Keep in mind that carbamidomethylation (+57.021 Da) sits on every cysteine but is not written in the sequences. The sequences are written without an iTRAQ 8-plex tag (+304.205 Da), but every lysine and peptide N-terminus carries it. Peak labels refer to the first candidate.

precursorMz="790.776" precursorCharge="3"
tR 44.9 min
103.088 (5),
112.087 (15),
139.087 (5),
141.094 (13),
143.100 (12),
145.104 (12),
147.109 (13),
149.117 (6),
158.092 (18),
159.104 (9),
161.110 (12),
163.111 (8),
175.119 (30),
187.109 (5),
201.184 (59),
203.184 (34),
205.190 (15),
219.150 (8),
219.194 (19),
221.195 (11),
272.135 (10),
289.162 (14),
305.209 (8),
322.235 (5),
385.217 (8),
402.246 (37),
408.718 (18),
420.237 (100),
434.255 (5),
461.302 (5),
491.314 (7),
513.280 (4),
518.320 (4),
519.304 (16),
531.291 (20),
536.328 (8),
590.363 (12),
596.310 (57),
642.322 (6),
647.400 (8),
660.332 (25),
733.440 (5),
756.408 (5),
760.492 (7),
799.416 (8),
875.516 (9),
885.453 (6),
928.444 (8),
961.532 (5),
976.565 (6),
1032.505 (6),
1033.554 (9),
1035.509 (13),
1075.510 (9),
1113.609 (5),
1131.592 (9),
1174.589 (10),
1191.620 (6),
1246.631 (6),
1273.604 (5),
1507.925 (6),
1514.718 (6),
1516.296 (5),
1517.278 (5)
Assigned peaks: 112.087: immonium R-NH3, 158.092: y(1)-NH3, 175.119: y(1), 272.135: y(3)-NH3, 289.162: y(3), 305.209: cleaved tag, 385.217: y(4)-NH3, 402.246: y(4), 408.718: y(7) 2+, 420.237: b(1), 491.314: a(2), 513.280: y(5)-H2O, 519.304: b(2), 531.291: y(5), 590.363: b(5) 2+, 596.310: y(10) 2+, 642.322: y(6)-H2O, 660.332: y(6), 760.492: internal VKID, 928.444: y(8)-NH3, 1075.510: y(9)-NH3, 1174.589: y(10)-NH3, 1191.620: y(10)
Best match: DVKIDVFEREEIGGR (99%)
Modified residues: only the fixed ones; Calculated mass: 2369.3164 Da; Intensity explained: 53%; Cleavages seen: 9 of 14; From protein: Prenylcysteine oxidase 1 (Pcyox1, Q99ML5); Location: 60-74; Residues the ladder does not order: K3-D5, V6-E8

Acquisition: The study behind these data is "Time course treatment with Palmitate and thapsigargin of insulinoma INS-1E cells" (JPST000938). The sample analysed here came from Rattus rattus. Recorded for this sample: material: INS-1E insulinoma cells; strain: INS-1E. Protease for the digest: trypsin. For these measurements the instrument was LTQ Orbitrap Velos and fragmentation was done by HCD.